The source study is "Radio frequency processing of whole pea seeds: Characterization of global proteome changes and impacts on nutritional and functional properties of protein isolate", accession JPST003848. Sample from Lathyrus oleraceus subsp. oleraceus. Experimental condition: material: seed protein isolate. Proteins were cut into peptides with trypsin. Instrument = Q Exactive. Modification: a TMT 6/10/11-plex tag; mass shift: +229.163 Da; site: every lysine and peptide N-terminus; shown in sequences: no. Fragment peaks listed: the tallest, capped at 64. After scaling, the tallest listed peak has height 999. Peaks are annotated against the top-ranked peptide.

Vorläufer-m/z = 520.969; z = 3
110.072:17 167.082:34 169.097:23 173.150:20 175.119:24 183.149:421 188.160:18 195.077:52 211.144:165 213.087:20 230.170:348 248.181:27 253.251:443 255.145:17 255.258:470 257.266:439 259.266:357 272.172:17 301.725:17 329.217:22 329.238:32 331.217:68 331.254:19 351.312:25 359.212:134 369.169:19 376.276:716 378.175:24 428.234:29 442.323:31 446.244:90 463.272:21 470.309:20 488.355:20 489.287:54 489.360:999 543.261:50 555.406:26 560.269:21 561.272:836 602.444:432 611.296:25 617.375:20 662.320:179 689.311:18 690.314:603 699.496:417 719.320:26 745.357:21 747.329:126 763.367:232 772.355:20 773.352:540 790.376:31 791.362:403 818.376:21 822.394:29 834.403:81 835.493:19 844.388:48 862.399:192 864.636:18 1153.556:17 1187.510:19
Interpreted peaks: [(376.276, "y1+ +K"), (489.360, "y2+ +L"), (602.444, "y3+ +L"), (301.725, "y3++"), (699.496, "y4+ +P"), (359.212, "b1+ +E"), (446.244, "b2+ +S"), (561.272, "b3+ +D"), (690.314, "b4+ +E"), (791.362, "b5+ +T"), (862.399, "b6+ +A"), (428.234, "b2-H2O+"), (543.261, "b3-H2O+"), (773.352, "b5-H2O+"), (844.388, "b6-H2O+"), (331.217, "a1+"), (662.320, "a4+"), (763.367, "a5+"), (834.403, "a6+"), (169.097, "internal AP"), (183.149, "internal PL-CO"), (211.144, "internal PL"), (230.170, "whole tag")]
Suggested sequence: ESDETAPLLK
Confidence in the match: secure, 99%
Explained intensity: 72%; Protein's organism: Pisum sativum; Precursor neutral mass: 1559.885 Da; Residues whose order the peaks leave open: none